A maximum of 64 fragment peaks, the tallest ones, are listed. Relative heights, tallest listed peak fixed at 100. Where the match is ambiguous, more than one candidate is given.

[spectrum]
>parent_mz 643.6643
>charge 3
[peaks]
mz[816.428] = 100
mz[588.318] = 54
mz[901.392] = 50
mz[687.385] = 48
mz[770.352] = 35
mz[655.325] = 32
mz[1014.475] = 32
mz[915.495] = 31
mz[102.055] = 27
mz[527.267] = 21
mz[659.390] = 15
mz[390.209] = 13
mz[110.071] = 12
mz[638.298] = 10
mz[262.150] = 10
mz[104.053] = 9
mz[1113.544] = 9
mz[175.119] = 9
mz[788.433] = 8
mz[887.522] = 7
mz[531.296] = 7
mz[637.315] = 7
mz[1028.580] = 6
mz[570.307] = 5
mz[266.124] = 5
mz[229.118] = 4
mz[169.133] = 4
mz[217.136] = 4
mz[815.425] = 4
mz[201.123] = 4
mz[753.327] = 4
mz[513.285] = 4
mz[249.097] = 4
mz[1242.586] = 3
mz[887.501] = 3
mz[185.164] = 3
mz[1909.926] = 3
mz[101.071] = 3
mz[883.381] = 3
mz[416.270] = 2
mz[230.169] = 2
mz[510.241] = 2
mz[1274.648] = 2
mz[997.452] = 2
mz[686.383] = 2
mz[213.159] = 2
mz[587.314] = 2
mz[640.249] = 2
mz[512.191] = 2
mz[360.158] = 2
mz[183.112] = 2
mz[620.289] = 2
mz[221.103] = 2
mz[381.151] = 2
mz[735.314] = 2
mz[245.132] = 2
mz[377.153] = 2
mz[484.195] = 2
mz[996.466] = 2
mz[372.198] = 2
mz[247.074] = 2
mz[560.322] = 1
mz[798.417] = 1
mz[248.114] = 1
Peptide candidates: {"[TMT6plex]-DVSGVEVLMDQHQSR": "firm"}
Mods: a TMT 6/10/11-plex tag on the N-terminus
Formula: C77[13C]4H134N23[15N]O28S
Monoisotopic mass: 1927.9625 Da
Precursor error: +4.5 ppm
Backbone bonds with an ion: 12 of 14
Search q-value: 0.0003
Protein match: Spectrin beta chain (NEMVEDRAFT_v1g165235, A7S1C0)
Protein positions: 1922-1936
Species: Nematostella vectensis
Measured neutral mass: 1927.971 Da
Order taken from the database: D1-S3
Fragment matches: y1 175.119; y2 262.150; y3 390.209; y4 527.267; y5 655.325; y6 770.352; y7 901.392; y8 1014.475; y9 1113.544; y10 1242.586; b3 531.296; b4 588.318; b5 687.385; b6 816.428; b7 915.495; b8 1028.580; b10 1274.648; y3-H2O 372.198; y4-NH3 510.241; y5-H2O 637.315; y5-NH3 638.298; y6-NH3 753.327; y7-H2O 883.381; y8-H2O 996.466; y8-NH3 997.452; b3-H2O 513.285; b4-H2O 570.307; b6-H2O 798.417; a2 416.270; a4 560.322; a5 659.390; a6 788.433; a7 887.501; VL-CO internal 185.164; VE-CO internal 201.123; VL internal 213.159; LM-CO internal 217.136; VE internal 229.118; LM internal 245.132; MD internal 247.074; QH internal 266.124; LMD internal 360.158; DQH internal 381.151; MDQH internal 512.191; Q immonium 101.071; E immonium 102.055; M immonium 104.053; H immonium 110.071; cleaved tag 230.169

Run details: Organism of origin: Nematostella vectensis. Sample details: material: decellularized mesoglea (extracellular matrix). Enzymatic digestion was performed using trypsin. The instrument in this experiment was Q Exactive.